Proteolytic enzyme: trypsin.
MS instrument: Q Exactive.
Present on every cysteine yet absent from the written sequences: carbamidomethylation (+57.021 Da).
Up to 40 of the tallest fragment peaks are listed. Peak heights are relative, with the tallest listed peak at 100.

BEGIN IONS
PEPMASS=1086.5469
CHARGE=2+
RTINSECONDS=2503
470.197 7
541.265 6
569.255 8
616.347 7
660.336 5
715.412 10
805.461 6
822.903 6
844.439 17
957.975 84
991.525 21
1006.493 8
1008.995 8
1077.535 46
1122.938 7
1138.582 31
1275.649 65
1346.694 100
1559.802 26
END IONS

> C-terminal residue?
R, arginine.

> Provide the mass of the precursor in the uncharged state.
The expression (m/z − 1.00728) × 2 evaluates to 2171.079 Da.

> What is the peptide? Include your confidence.
1) VGTPEENVAHFFEVAQEIR [secure]

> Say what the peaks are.
1346.694 y11, 957.975 y16^2, 1275.649 y10, 1077.535 precursor-H2O^2, 1138.582 y9, 1559.802 y13, 991.525 y8, 715.412 y6, 569.255 PEENV internal, 616.347 y5